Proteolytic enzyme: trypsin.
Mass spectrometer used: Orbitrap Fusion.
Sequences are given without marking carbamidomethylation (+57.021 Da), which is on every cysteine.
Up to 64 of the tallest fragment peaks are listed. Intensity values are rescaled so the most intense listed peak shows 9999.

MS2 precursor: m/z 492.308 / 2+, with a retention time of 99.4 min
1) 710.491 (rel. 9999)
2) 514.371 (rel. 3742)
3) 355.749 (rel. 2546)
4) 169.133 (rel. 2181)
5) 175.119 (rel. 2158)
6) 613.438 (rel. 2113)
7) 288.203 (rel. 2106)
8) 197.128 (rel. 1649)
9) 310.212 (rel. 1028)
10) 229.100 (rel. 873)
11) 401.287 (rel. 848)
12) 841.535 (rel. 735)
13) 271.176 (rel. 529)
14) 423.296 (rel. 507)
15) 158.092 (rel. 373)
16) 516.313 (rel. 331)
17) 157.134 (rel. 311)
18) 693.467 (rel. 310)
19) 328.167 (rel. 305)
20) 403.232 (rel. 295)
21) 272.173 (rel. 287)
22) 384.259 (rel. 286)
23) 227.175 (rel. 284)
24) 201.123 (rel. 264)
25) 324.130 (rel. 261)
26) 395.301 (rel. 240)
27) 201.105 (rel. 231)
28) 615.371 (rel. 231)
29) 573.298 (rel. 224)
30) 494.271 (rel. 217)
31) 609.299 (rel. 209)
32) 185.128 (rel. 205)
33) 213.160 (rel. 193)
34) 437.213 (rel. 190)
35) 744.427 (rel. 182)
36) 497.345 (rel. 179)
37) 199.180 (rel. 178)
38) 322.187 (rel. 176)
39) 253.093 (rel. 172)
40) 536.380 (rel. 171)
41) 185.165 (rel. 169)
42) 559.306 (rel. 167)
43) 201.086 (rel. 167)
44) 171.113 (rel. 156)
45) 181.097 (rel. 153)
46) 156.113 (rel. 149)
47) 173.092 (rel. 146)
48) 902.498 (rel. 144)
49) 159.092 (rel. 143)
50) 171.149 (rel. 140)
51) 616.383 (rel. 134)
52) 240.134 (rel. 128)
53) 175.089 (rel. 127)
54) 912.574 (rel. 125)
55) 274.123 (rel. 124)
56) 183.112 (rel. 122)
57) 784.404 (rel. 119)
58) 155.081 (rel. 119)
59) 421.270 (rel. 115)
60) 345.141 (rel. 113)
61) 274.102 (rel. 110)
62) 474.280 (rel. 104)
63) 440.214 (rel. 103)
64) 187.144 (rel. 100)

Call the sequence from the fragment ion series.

At charge 2+, a precursor m/z of 492.308 gives a neutral mass of 982.601 Da.

Reading the y ions from the C-terminus, with water plus a proton (19.018) as the start:
y1 175.119: +156.101 = R
y2 288.203: +113.084 = L/I
y3 401.287: +113.084 = L/I
y4 514.371: +113.084 = L/I
y5 613.438: +99.067 = V
y6 710.491: +97.053 = P
y7 841.535: +131.044 = M
y8 912.574: +71.039 = A
Whole peptide (MH+) minus the last y ion: 71.03 = A

So the match is AAMPVLLLR, and its mass works out to 982.600 Da. The ladders do not distinguish L from I.

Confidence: firm
Fragment assignments: 158.092 y1-NH3, 169.133 int. PV-CO, 175.119 y1, 185.165 int. VL-CO, 197.128 int. PV, 199.180 int. LL-CO, 201.105 int. MP-CO, 213.160 int. VL, 227.175 int. LL, 229.100 int. MP, 271.176 y2-NH3, 274.123 b3, 288.203 y2, 310.212 int. PVL, 328.167 int. MPV, 355.749 y6^2, 384.259 y3-NH3, 401.287 y3, 421.270 y7^2, 423.296 int. PVLL, 497.345 y4-NH3, 514.371 y4, 536.380 int. PVLLL, 613.438 y5, 693.467 y6-NH3, 710.491 y6, 841.535 y7, 912.574 y8
Apparently also in the isolation window: LATDGISAEVIDLR (3+, m/z 491.60): 185.128 b2, 403.232 y3, 516.313 y4, 744.427 y6, 902.498 y8